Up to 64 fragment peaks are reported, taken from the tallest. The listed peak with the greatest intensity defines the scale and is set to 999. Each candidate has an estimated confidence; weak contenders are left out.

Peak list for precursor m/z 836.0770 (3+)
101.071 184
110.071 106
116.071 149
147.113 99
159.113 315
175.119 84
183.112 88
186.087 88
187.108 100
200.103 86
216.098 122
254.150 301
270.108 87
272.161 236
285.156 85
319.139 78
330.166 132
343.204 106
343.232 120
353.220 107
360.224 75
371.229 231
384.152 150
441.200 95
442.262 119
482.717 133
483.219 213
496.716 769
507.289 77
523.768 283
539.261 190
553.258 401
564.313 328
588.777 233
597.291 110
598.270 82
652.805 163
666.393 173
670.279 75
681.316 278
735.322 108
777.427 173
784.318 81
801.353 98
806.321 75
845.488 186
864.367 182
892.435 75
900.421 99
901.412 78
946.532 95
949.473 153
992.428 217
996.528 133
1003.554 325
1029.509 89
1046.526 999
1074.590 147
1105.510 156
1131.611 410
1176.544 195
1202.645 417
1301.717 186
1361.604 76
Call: SVE[Methyl]MHHEQLAQGVPGDNVGFNVK - good, 90%
Modified residues: methylation on E3
Calculated monoisotopic mass: 2505.2071 Da
Precursor error: +0.8 ppm
Explained intensity: 60%
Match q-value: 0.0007
Protein: Elongation factor 1-alpha (tef-1, Q01372)
Location: 290-312
Taxon: Neurospora crassa
Residues whose order the peaks leave open: S1-V2, M4-H5, G15-D16, N17-V18, N21-V22
Fragment annotation:
* 1046.53 = y10
* 496.72 = b8^2
* 553.26 = b9^2
* 564.31 = y5
* 159.11 = a2
* 254.15 = y4^2
* 523.77 = y10^2
* 681.32 = b12^2
* 588.78 = b10^2
* 992.43 = b8
* 483.22 = int. PGDNV
* 1176.54 = b10
* 101.07 = Imm-Q
* 864.37 = b7
* 777.43 = y7
* 652.81 = b11^2
* 1105.51 = b9
* 949.47 = y9
* 384.15 = int. PGDN
* 330.17 = b3
* 735.32 = b6
* 110.07 = Imm-H
* 187.11 = b2
* 147.11 = y1
* 1029.51 = y10-NH3
* 186.09 = int. QG
* 270.11 = int. PGD
* 200.10 = int. AQ
* 285.16 = int. QGV
* 598.27 = b5
* 319.14 = int. GFN
* 507.29 = y4
* 360.22 = y3

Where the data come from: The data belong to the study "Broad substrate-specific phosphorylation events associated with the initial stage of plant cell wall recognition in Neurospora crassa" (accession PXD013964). Sample source (organism): Neurospora crassa. Sample conditions: strain: FGSC 2489; genotype: wild type; medium: Vogel's salts, pre-grown on 2% sucrose; treatment: glucomannodextrins; dose: 2 mM; time: 2 minute. Digestion of the proteins employed trypsin. MS used: Q Exactive.